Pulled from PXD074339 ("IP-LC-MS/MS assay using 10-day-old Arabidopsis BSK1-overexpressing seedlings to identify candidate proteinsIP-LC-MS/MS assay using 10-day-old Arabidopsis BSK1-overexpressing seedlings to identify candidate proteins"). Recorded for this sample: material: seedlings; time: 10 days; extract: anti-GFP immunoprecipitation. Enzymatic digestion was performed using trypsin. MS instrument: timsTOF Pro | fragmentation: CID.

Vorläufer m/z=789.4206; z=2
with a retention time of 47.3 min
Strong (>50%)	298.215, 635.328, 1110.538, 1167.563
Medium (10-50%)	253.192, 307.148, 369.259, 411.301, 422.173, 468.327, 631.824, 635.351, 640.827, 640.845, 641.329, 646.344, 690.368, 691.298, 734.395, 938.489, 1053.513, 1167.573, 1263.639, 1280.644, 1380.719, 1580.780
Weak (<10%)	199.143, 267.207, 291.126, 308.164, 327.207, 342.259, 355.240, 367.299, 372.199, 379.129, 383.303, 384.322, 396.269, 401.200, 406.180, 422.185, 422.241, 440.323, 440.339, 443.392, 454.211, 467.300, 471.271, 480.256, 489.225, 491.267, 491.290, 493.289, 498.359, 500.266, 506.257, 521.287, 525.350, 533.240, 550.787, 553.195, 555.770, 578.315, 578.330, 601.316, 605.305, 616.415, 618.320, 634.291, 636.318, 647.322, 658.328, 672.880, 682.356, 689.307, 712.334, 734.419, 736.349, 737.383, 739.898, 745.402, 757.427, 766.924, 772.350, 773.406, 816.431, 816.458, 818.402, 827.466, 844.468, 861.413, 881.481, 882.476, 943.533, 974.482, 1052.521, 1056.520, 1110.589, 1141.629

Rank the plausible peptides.
* VVVLGGN[Deamidated]GFVGSAIC[Carbamidomethyl]K | high, 99%

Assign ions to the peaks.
{"b2": 199.143, "b3": 298.215, "y2": 307.148, "internal-VLGG": 327.207, "a4": 383.303, "b4": 411.301, "b5": 468.327, "y4": 491.267, "b6": 525.350, "y11++": 555.770, "y13-H2O++": 631.824, "y6": 635.328, "y13++": 640.827, "y13++ iso1": 641.329, "y14++": 690.368, "y7": 734.395, "y15++": 739.898, "b9": 844.468, "y9": 938.489, "b10": 943.533, "y10": 1053.513, "y11": 1110.538, "y12": 1167.563, "y13-NH3": 1263.639, "y13": 1280.644}

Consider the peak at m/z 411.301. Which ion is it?
mz=411.301; ion=b4; description=the first 4 residues (VVVL), charge 1+

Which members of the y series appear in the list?
y2, y4, y6, y7, y9, y10, y11, y12, y13, y14 and y15.